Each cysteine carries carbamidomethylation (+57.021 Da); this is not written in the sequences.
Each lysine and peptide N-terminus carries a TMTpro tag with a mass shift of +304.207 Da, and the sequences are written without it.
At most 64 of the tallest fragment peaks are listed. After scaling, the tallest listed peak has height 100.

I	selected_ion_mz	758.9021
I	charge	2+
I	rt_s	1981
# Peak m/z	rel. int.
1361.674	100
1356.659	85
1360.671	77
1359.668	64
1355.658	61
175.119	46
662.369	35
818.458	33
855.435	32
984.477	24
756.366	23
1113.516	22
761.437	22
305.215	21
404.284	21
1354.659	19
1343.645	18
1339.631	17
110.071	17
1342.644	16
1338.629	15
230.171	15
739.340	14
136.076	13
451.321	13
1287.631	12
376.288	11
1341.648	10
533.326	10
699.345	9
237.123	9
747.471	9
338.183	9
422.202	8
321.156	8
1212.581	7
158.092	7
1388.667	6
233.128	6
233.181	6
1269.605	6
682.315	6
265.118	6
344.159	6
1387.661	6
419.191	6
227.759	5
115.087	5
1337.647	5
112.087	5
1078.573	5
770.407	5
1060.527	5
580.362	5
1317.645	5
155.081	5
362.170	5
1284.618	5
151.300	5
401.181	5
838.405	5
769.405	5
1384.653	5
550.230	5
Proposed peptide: VEEVGPYTYR, 0.99
Modifications: only the fixed ones
Molecular formula: C63[13C]7H106N14[15N]2O21
Monoisotopic mass: 1515.7894 Da
Precursor error: +0.2 ppm
Matched intensity: 38%
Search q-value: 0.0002
Source protein: Lysosome membrane protein 2 (SCARB2, Q14108)
Residues: 83-92
Taxon: Homo sapiens
Measured neutral mass: 1515.790 Da
Fragment matches: 112.09 (imm. R-NH3), 136.08 (imm. Y), 158.09 (y1-NH3), 175.12 (y1), 305.22 (tag ion), 321.16 (y2-NH3), 338.18 (y2), 344.16 (int PYT-H2O), 362.17 (int PYT), 376.29 (a1), 404.28 (b1), 419.19 (int GPYT), 422.20 (y3-NH3), 533.33 (b2), 662.37 (b3), 682.32 (y5-NH3), 699.35 (y5), 739.34 (y6-NH3), 756.37 (y6), 761.44 (b4), 818.46 (b5), 838.41 (y7-NH3), 855.44 (y7), 984.48 (y8), 1078.57 (b7), 1113.52 (y9)

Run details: The biological source of the sample is Homo sapiens. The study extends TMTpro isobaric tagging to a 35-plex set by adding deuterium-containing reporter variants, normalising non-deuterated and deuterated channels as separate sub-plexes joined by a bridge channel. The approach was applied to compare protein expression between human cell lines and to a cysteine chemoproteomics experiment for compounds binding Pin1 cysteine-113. Experimental condition: material: cells. Proteolysis: trypsin. Acquired with HCD fragmentation.